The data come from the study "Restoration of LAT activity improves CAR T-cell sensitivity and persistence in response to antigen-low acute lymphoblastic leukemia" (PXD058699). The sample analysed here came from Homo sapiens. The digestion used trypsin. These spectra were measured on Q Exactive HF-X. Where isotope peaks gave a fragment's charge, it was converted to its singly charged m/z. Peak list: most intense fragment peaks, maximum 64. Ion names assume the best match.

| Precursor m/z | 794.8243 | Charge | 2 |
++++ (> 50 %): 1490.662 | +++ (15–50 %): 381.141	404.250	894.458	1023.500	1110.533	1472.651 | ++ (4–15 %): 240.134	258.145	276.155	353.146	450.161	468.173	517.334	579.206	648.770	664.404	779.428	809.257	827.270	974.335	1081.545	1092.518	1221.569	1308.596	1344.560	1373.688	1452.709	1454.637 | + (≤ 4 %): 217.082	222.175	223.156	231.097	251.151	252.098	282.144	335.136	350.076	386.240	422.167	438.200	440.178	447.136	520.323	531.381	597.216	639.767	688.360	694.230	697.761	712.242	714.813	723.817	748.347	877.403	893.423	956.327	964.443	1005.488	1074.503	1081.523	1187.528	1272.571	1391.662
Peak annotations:
mz,ion
276.155,y2 +EK
404.250,y3 +K
517.334,y4 +I
664.404,y5 +F
779.428,y6 +D
894.458,y7 +D
1023.500,y8 +E
1110.533,y9 +S
350.076,b3 +(-17.03)-QAS(+79.97)
258.145,y2-H2O
386.240,y3-H2O
1005.488,y8-H2O
1092.518,y9-H2O
1221.569,y10-H2O
1308.596,y11-H3PO4
252.098,b3-H3PO4
381.141,b4-H3PO4
468.173,b5-H3PO4
597.216,b6-H3PO4
712.242,b7-H3PO4
827.270,b8-H3PO4
974.335,b9-H3PO4
1344.560,b12-H3PO4
217.082,int ES
447.136,int SEDD
Rank 1: (-17.03)-QAS(+79.97)ESEDDFIKEK
How sure: 0.99
Also possible: none
Molecular formula: C64H98N15O30P
Calculated mass: 1587.6342 Da
Error: -0.1 ppm
Bonds covered: 9 of 12
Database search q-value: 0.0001
Residues the ladder does not order: Q1-S3, E12-K13